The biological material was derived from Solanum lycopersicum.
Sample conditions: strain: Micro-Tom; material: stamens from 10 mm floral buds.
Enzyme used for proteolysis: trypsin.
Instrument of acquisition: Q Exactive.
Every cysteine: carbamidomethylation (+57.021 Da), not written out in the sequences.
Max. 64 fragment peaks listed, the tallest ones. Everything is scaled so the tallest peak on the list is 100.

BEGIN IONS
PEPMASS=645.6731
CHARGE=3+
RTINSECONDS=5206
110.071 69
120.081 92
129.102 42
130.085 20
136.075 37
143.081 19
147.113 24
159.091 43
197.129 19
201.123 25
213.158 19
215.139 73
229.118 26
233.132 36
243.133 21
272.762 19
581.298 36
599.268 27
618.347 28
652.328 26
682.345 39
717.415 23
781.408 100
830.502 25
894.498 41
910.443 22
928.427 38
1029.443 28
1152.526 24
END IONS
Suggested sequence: ELSPSADEVIIVTSSLM[+15.9949]K 0.90
Explained intensity: 58% | Backbone bonds with an ion: 8 of 17 | Species: Solanum lycopersicum | Measured neutral mass: 1933.997 Da
Explained peaks:
y1	147.113
y5	581.298
y6	682.345
y7	781.408
y8	894.498
y11^2	618.347
b2	243.133
b9	928.427
y1-H2O	129.102
y1-NH3	130.085
y7-CH4SO	717.415
y8-CH4SO	830.502
a2	215.139
internal-LS	201.123
internal-VI	213.158
internal-EV	229.118
internal-PSADEV	599.268